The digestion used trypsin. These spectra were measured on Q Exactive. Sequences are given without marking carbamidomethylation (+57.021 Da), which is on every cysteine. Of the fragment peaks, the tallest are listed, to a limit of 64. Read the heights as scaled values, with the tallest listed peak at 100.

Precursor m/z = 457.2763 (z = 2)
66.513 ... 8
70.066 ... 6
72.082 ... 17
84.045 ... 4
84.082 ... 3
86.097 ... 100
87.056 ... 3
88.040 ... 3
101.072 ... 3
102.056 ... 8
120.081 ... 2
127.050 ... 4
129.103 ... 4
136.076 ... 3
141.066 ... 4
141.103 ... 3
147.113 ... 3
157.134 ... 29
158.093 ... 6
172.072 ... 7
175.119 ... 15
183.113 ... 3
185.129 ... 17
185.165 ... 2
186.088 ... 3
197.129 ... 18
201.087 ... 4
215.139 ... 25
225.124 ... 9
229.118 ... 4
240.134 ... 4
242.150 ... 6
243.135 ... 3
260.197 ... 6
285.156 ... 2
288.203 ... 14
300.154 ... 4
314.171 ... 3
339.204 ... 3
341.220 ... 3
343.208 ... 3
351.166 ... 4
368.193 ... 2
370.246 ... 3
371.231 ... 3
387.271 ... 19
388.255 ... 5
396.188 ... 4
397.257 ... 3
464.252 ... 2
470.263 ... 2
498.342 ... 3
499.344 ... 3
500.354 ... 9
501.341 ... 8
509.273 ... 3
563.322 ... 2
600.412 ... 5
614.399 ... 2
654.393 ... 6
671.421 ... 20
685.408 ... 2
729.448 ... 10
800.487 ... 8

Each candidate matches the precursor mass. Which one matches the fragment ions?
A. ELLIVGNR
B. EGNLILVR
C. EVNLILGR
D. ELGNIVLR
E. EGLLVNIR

Option D, ELGNIVLR.

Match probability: 99%
Fragment ions: 72.08 [imm. V]; 84.05 [imm. E-H2O]; 86.10 [imm. L/I]; 87.06 [imm. N]; 102.06 [a1]; 158.09 [y1-NH3]; 172.07 [int(GN)]; 175.12 [y1]; 215.14 [a2]; 225.12 [b2-H2O]; 243.14 [b2]; 285.16 [int(LGN)]; 288.20 [y2]; 300.15 [b3]; 370.25 [y3-NH3]; 387.27 [y3]; 396.19 [b4-H2O]; 500.35 [y4]; 509.27 [b5-H2O]; 614.40 [y5]; 654.39 [y6-NH3]; 671.42 [y6]
Apparently also in the isolation window: LAEVIQLK, 2+, precursor 457.29. Ions: 147.11 [y1]; 185.13 [b2]; 260.20 [y2]; 314.17 [b3]; 388.26 [y3]; 501.34 [y4]; 600.41 [y5]; 729.45 [y6]; 800.49 [y7]